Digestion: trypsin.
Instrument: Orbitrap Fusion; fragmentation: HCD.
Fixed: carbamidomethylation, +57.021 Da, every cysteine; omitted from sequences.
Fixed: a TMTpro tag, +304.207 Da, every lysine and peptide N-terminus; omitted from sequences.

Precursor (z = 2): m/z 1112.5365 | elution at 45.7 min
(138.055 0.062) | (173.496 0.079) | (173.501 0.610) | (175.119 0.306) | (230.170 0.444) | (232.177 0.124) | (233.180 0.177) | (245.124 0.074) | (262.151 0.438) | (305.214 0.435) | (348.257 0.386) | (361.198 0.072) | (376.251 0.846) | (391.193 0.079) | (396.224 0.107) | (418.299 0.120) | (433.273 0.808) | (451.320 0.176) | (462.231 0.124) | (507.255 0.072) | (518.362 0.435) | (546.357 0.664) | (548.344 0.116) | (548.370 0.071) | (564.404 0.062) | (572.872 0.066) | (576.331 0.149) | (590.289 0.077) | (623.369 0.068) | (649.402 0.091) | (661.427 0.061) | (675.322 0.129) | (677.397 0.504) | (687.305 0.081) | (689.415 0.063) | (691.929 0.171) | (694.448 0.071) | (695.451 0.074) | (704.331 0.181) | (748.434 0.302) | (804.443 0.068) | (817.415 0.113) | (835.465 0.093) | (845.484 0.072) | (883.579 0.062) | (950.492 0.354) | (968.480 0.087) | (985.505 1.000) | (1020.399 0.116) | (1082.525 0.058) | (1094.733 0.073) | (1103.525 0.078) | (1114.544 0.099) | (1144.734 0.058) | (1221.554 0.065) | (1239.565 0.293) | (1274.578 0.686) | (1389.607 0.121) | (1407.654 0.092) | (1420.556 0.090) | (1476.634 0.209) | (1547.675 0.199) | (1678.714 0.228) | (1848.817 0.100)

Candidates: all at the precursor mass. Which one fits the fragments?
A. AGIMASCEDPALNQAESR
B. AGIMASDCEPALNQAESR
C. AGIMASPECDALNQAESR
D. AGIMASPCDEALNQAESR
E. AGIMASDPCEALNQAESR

The answer is AGIMASDCEPALNQAESR, option B.

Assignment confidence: confident
Labelled peaks:
* 175.119 = y1 +R
* 262.151 = y2 +S
* 391.193 = y3 +E
* 462.231 = y4 +A
* 590.289 = y5 +Q
* 704.331 = y6 +N
* 817.415 = y7 +L
* 985.505 = y9 +PA
* 1114.544 = y10 +E
* 1274.578 = y11 +C
* 1389.607 = y12 +D
* 1476.634 = y13 +S
* 1547.675 = y14 +A
* 1678.714 = y15 +M
* 1848.817 = y17 +GI
* 376.251 = b1 +A
* 433.273 = b2 +G
* 546.357 = b3 +I
* 677.397 = b4 +M
* 748.434 = b5 +A
* 835.465 = b6 +S
* 950.492 = b7 +D
* 1239.565 = b9 +CE
* 1407.654 = b11 +PA
* 245.124 = y2-NH3
* 687.305 = y6-NH3
* 968.480 = y9-NH3
* 1221.554 = b9-H2O
* 348.257 = a1
* 518.362 = a3
* 649.402 = a4
* 1103.525 = p-H2O++
* 396.224 = internal-PALN
* 305.214 = intact tag